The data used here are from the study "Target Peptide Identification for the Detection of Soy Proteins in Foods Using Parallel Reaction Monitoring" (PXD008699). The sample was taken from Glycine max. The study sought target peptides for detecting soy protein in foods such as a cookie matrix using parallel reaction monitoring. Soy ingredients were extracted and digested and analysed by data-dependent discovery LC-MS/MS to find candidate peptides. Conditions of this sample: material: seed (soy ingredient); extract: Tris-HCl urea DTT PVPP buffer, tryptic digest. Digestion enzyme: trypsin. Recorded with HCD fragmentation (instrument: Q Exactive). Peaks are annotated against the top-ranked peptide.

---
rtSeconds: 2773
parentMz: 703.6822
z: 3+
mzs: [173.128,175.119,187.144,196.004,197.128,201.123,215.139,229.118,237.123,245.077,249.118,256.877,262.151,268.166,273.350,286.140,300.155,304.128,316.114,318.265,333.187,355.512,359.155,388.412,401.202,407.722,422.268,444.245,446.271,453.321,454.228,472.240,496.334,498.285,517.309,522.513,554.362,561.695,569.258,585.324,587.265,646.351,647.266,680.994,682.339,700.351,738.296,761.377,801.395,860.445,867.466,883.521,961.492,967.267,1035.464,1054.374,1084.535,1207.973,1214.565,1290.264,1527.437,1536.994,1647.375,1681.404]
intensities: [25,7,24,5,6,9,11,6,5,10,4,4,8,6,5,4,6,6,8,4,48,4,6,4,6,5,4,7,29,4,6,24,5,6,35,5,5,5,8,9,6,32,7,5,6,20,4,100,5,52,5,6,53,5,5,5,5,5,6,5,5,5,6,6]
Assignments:
175.119	y1 +R
262.151	y2 +S
333.187	y3 +A
446.271	y4 +L
517.309	y5 +A
646.351	y6 +E
761.377	y7 +D
860.445	y8 +V
961.492	y9 +T
215.139	b2 +IT
401.202	b4 +AD
472.240	b5 +A
585.324	b6 +L
700.351	b7 +D
197.128	b2-H2O
268.166	b3-H2O
454.228	b5-H2O
682.339	b7-H2O
187.144	a2
444.245	a5
173.128	internal TV-CO
201.123	internal TV
229.118	internal LD
245.077	internal DE
286.140	internal LDG
300.155	internal DAL
316.114	internal DEA
359.155	internal TADA
Rank 1: ITADALDLDGYTVDEALASR
Conf.: very strong
Close rivals: none
Calculated mass: 2108.0273 Da; Precursor error: -1.2 ppm; Share of listed intensity explained: 75%; Order not fixed by the main ion series: I1-T2, A3-D4, L8-Y11